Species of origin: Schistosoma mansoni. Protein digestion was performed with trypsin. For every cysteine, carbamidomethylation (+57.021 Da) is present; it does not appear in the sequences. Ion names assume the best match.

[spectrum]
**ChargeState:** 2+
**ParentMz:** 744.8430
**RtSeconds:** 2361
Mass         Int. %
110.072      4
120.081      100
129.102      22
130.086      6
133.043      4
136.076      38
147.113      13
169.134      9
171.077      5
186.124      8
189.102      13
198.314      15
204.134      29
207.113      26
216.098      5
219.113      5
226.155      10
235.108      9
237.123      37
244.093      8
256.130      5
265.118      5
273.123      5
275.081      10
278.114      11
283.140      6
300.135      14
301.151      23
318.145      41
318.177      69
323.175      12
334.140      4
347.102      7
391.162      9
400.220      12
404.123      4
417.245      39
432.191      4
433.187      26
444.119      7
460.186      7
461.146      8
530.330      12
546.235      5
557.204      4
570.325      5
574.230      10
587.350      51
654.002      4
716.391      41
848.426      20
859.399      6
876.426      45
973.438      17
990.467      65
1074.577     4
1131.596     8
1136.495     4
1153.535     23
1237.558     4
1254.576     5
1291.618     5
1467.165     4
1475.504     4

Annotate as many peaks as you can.
147.113 -> y1, 204.134 -> y2, 318.177 -> y3, 417.245 -> y4, 530.330 -> y5, 587.350 -> y6, 716.391 -> y7, 876.426 -> y8, 990.467 -> y9, 1153.535 -> y10, 1254.576 -> y11, 235.108 -> b2, 129.102 -> y1-H2O, 130.086 -> y1-NH3, 186.124 -> y2-H2O, 301.151 -> y3-NH3, 400.220 -> y4-NH3, 570.325 -> y6-NH3, 859.399 -> y8-NH3, 973.438 -> y9-NH3, 1136.495 -> y10-NH3, 1237.558 -> y11-NH3, 318.145 -> b3-H2O, 207.113 -> a2, 237.123 -> TY-CO internal, 265.118 -> TY internal, 275.081 -> NC internal, 278.114 -> YN internal, 347.102 -> CEG internal, 404.123 -> NCE internal, 460.186 -> CEGL internal, 461.146 -> NCEG internal, 120.081 -> F immonium, 133.043 -> C(cam) immonium, 136.076 -> Y immonium

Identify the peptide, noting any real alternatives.
FSTYNCEGLVNGK
Confidence in the match: near certain

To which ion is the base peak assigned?
The peak at m/z 120.081 is assigned to F immonium, which represents the immonium ion of phenylalanine.